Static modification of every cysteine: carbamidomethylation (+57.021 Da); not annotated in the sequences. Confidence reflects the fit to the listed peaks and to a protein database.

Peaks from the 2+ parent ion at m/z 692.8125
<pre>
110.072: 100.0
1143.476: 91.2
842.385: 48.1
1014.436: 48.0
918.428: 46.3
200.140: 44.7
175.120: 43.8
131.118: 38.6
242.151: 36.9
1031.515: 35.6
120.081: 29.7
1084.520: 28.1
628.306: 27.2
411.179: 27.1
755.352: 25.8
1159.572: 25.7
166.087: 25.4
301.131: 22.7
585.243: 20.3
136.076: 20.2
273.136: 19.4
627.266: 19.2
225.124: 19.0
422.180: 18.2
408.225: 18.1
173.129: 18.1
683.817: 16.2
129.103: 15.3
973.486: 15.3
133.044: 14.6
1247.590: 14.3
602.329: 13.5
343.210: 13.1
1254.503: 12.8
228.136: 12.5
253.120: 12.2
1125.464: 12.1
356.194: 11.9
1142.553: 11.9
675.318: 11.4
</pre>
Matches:
- IQEGDSGLYSCR | almost certain, 99%
Modifications: only the fixed ones
Formula: C56H89N17O22S
Error: +1.1 ppm
Bonds covered: 7 of 11
Organism: Homo sapiens
Stretches of unproven order: I1-Q2, G4-D5, G7-L8, S10-C11
Fragment matches: {"133.044": "Imm-C(cam)", "136.076": "Imm-Y", "175.120": "y1+", "225.124": "b2-NH3+", "242.151": "b2+", "422.180": "y3+", "585.243": "y4+", "627.266": "y11-H2O++", "755.352": "y6+", "842.385": "y7+", "1014.436": "y9+", "1125.464": "y10-H2O+", "1143.476": "y10+", "1254.503": "y11-NH3+"}

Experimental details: The sample was prepared from Homo sapiens. Sample conditions: strain: primary bone marrow mesenchymal stem cells; material: extracellular vesicles from conditioned medium; treatment: 3D dynamic aggregate culture; medium: alpha-MEM with 10% EV-depleted fetal bovine serum; extract: PEG precipitation, S-trap digest, high pH reversed-phase fractionation. The digest was prepared with trypsin. What were the spectra measured on? Q Exactive HF.